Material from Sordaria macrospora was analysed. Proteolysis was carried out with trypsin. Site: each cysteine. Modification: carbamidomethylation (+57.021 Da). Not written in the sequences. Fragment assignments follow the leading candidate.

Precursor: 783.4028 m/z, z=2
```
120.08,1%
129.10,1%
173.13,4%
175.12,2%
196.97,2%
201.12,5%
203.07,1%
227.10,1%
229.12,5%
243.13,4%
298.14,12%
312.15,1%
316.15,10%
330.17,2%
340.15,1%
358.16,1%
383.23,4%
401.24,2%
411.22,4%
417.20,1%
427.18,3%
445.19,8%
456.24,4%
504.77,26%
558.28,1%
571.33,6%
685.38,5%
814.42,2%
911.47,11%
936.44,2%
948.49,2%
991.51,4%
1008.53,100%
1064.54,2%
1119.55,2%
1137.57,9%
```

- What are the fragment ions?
  - 175.12: y1
- 201.12: a2
- 203.07: internal DS
- 227.10: internal EP
- 229.12: b2
- 243.13: internal LE
- 298.14: b3-18
- 312.15: internal SLE-18
- 316.15: b3
- 330.17: internal SLE
- 411.22: b4-18
- 445.19: internal DSLE
- 456.24: y7^2
- 504.77: y8^2
- 558.28: b5
- 571.33: y4
- 685.38: y5
- 814.42: y6
- 911.47: y7
- 991.51: y8-17
- 1008.53: y8
- 1119.55: y9-18
- 1137.57: y9

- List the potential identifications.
  * IDSLEPPENPLWR, 99%

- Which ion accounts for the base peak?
  The ion at m/z 1008.53 is y8, corresponding to the last 8 residues (PPENPLWR), charge 1+.

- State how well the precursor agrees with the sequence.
  By calculation the m/z is 783.4016, which means an error of +1.6 ppm.

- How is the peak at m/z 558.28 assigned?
  That peak, m/z 558.28, is b5: the first 5 residues (IDSLE), charge 1+.